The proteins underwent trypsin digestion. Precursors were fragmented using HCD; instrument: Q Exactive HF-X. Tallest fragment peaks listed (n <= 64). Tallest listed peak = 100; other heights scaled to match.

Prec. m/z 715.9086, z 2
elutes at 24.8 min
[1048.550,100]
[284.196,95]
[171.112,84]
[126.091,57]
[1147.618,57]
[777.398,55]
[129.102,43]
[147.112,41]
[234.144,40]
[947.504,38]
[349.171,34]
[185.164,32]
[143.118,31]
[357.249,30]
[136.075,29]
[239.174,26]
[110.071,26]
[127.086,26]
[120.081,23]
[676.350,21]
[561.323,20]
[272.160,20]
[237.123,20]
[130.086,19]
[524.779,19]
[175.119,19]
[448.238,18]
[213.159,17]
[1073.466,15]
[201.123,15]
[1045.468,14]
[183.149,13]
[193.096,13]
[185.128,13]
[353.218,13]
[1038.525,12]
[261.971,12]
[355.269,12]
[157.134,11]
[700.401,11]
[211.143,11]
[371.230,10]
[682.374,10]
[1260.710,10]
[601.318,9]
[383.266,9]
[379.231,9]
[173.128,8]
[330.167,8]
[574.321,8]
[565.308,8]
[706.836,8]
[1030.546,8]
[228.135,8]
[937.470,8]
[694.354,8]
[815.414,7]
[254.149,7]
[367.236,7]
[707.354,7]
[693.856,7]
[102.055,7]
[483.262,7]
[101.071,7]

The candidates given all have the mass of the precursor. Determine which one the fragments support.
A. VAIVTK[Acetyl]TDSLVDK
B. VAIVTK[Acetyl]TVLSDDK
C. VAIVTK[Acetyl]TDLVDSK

C: VAIVTK[Acetyl]TDLVDSK.

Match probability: 99%
Fragment matches: immonium K(ac)-NH3 (126.091); y1-H2O (129.102); y1-NH3 (130.086); a2 (143.118); y1 (147.112); internal AI-CO (157.134); b2 (171.112); internal VT-CO (173.128); internal AI (185.128); internal IV-CO (185.164); internal VT (201.123); internal IV (213.159); y2 (234.144); internal TK[Acetyl]-H2O (254.149); internal TK[Acetyl] (272.160); b3 (284.196); y6-NH3^2+ (330.167); y3 (349.171); internal VTK[Acetyl]-H2O (353.218); a4 (355.269); internal VTK[Acetyl] (371.230); b4 (383.266); y4 (448.238); y9^2+ (524.779); y5 (561.323); y10-H2O^2+ (565.308); y6 (676.350); y7 (777.398); y8 (947.504); y9-H2O (1030.546); y9 (1048.550); y10 (1147.618); y11 (1260.710)